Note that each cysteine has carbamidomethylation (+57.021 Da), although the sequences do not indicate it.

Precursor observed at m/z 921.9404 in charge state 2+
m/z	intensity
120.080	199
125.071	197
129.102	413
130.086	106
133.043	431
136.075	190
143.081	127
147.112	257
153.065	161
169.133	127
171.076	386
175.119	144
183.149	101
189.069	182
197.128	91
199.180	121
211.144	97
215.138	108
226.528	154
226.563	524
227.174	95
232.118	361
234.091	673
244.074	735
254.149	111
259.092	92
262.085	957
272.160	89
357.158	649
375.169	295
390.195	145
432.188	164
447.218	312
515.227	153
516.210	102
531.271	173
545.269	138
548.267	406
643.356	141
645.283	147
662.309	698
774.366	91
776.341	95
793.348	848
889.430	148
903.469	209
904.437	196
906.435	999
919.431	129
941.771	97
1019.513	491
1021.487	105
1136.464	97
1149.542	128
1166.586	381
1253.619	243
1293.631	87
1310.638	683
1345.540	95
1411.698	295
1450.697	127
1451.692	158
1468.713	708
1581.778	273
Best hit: CTLGTGSFILMNTGNEK
Estimated probability: 0.99
Mods: only the fixed ones
Elemental formula: C77H127N21O27S2
Calculated mass: 1841.8652 Da
Intensity explained: 73%
Bond coverage: 14 of 16
Species: Fervidobacterium pennivorans
Order not fixed by the main ion series: C1-T2, N15-E16
Peak assignments: y1 +K (147.112); y3 +NE (390.195); y4 +G (447.218); y5 +T (548.267); y6 +N (662.309); y7 +M (793.348); y8 +L (906.435); y9 +I (1019.513); y10 +F (1166.586); y11 +S (1253.619); y12 +G (1310.638); y13 +T (1411.698); y14 +G (1468.713); y15 +L (1581.778); b2 +CT (262.085); b3 +L (375.169); b4 +G (432.188); y1-H2O (129.102); y1-NH3 (130.086); y6-NH3 (645.283); y14-H2O (1450.697); y14-NH3 (1451.692); b2-H2O (244.074); b3-H2O (357.158); b5-H2O (515.227); b9-H2O (919.431); a1 (133.043); a2 (234.091); internal-TL-H2O (197.128); internal-IL-CO (199.180); internal-TL (215.138); internal-IL (227.174); internal-TLG-H2O (254.149); internal-TLG (272.160); imm. F (120.080)

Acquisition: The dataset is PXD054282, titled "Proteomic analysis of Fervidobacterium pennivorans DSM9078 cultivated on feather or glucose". Organism: Fervidobacterium pennivorans DSM 9078. Sample conditions: strain: DSM 9078; genome: CP003260. Protease: trypsin. The instrument in this experiment was Orbitrap Exploris 480.